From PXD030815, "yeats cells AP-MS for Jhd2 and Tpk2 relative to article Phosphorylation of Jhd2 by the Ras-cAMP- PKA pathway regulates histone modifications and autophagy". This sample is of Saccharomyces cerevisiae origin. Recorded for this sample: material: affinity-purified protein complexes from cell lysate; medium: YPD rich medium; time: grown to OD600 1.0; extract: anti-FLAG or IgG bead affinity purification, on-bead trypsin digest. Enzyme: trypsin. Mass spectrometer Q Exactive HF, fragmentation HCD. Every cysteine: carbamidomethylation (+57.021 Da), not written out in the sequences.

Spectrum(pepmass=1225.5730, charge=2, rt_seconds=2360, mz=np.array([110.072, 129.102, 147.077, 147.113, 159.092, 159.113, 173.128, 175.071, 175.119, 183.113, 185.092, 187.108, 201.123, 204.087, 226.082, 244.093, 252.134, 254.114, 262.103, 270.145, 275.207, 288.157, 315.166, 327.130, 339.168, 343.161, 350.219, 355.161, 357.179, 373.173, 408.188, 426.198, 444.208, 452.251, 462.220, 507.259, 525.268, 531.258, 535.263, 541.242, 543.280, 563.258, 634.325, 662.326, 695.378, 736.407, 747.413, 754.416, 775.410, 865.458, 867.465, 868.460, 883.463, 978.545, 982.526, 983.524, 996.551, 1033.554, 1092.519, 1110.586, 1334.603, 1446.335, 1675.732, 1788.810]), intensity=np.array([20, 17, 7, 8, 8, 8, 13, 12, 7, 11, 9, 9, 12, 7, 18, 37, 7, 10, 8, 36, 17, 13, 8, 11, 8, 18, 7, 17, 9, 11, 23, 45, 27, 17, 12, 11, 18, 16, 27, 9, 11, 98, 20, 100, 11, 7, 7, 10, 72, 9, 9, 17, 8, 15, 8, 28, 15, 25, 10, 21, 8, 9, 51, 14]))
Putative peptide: (-17.03)-QSNLHVIPEDLENSEQTEQEK
ID confidence: good, 90%
Molecular formula: C102H160N28O42 | Monoisotopic mass: 2449.1245 Da | Taxon: Saccharomyces cerevisiae | Neutral mass: 2449.131 Da
Peak annotations: 110.07: immonium H | 129.10: y1-H2O | 147.11: y1 | 315.17: int SNL | 339.17: int LEN-H2O | 350.22: int LHV | 357.18: int LEN | 408.19: b4-H2O | 426.20: b4 | 444.21: int LENS | 535.26: a5 | 563.26: b5 | 662.33: b6 | 747.41: a7 | 775.41: b7 | 1334.60: y11 | 1675.73: y14 | 1788.81: y15